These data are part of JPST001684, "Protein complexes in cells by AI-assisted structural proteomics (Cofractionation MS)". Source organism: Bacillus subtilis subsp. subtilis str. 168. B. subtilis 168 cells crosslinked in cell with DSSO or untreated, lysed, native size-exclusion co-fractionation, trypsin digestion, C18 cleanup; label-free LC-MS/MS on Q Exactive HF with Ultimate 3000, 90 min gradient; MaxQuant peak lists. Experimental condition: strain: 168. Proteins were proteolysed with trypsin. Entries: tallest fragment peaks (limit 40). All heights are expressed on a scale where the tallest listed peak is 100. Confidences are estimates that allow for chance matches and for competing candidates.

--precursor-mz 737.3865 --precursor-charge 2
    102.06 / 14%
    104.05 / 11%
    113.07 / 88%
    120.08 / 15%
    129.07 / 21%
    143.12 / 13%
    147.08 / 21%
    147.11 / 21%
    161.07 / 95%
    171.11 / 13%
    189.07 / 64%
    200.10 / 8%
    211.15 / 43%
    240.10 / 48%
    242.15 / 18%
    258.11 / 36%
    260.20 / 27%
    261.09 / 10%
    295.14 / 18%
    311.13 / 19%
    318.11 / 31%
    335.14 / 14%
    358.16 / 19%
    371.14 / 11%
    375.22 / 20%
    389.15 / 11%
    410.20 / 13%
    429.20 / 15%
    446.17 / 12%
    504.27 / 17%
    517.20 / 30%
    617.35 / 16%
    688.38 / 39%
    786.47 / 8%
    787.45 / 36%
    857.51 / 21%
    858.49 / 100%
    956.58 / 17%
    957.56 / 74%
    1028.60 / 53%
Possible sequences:
#1 GMEQAVAVAIEN[+0.9840]LK (confident)
PTMs: deamidation on N12; Formula: C63H108N16O22S; Share of listed intensity explained: 73%; Bond coverage: 12 of 13; Precursor neutral mass: 1472.758 Da; Residues the ladder does not order: G1-M2
Marked peaks: 858.49 (y8); 161.07 (a2); 957.56 (y9); 189.07 (b2); 1028.60 (y10); 240.10 (int. EQ-18); 688.38 (y6); 787.45 (y7); 258.11 (int. EQ); 318.11 (b3); 517.20 (b5); 260.20 (y2); 147.11 (y1); 375.22 (y3); 358.16 (int. IEN[+0.9840]); 242.15 (int. AVA); 504.27 (y4); 617.35 (y5); 429.20 (int. AIEN[+0.9840]); 102.06 (immonium E); 171.11 (int. AV); 143.12 (int. AV-28); 446.17 (b4); 389.15 (int. MEQ); 104.05 (immonium M); 261.09 (int. ME); 200.10 (int. QA)